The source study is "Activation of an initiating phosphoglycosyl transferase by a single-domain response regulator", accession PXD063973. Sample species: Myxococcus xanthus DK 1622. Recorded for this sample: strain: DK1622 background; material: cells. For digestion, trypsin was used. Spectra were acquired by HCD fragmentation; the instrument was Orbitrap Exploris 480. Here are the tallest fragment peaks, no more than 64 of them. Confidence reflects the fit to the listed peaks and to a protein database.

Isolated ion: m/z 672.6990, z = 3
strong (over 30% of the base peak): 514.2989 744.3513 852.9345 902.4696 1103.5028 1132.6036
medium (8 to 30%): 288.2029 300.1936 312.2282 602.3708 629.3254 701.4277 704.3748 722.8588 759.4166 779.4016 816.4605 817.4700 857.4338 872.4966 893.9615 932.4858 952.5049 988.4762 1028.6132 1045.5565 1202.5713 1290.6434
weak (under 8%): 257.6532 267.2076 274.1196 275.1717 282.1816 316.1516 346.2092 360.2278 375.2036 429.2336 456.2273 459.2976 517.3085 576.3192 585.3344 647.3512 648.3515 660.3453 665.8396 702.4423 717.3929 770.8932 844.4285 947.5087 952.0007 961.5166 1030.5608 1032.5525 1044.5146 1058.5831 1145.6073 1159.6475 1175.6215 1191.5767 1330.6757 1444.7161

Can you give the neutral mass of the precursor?
The neutral mass is 2015.075 Da, from (m/z − 1.00728) × 3.

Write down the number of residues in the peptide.
17 residues long.

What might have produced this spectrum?
IVVFLNKVDMLDDPELR, probability 99%

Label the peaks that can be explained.
257.6532 y4^2+
288.2029 y2
312.2282 b3
360.2278 int VFL
375.2036 int FLN
459.2976 b4
514.2989 y4
629.3254 y5
665.8396 y11^2+
722.8588 y12^2+
744.3513 y6
770.8932 y13-NH3^2+
779.4016 y13^2+
844.4285 y14-NH3^2+
852.9345 y14^2+
857.4338 y7
893.9615 y15-NH3^2+
902.4696 y15^2+
952.0007 y16^2+
952.5049 y16^2+ isotope
988.4762 y8
1028.6132 b9
1103.5028 y9
1159.6475 b10
1202.5713 y10
1330.6757 y11
1444.7161 y12

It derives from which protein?
Elongation factor Tu 2 (tuf2, Q1D776), residues 131 to 147 (not unique: other genes encoding it, 1).

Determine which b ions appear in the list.
b3, b4, b9 and b10.